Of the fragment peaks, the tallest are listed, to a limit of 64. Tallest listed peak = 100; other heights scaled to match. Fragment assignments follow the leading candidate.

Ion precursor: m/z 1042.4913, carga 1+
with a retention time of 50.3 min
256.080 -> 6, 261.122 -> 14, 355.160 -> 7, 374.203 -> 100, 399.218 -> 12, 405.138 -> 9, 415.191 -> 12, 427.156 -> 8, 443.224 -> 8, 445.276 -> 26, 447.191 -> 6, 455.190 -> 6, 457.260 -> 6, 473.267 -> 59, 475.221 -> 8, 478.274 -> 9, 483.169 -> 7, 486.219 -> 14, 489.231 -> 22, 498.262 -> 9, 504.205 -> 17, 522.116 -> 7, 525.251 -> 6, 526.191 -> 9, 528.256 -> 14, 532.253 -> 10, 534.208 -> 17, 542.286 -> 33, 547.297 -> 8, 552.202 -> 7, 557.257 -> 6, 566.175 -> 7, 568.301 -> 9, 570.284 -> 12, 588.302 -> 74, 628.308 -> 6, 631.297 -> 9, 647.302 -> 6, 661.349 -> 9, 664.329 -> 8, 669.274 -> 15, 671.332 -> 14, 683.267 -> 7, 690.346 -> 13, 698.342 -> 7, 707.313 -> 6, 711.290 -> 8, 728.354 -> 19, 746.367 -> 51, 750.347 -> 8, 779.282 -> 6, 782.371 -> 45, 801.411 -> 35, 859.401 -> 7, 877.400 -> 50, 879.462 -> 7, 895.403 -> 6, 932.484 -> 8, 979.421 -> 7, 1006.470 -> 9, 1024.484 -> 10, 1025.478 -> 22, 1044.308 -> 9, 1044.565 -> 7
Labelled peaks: b3 at 374.20; b5 at 588.30; b4 at 473.27; b7 at 746.37; b8 at 877.40; y7 at 782.37; a4 at 445.28; prec-NH3 at 1025.48; b7-H2O at 728.35; y6 at 669.27; b2 at 261.12; b6-H2O at 671.33; b5-H2O at 570.28; prec-H2O at 1024.48; internal DTGM at 405.14; y5-H2O at 552.20; b8-H2O at 859.40; y4 at 455.19
What it could be:
* PYLVDTGMF (prob. 0.99)
Calculated mass: 1041.4841 Da
Error: -0.1 ppm
Protein: Retinol dehydrogenase 10 (RDH10, Q8IZV5)
Species: Homo sapiens

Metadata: The sample was obtained from Homo sapiens. Sample details: material: pleural effusion cells; clinical group: epithelioid malignant pleural mesothelioma; extract: HLA class I peptides (W6/32 immunoprecipitation). The samples were not digested with a protease. Spectra from Bruker Daltonics timsTOF series.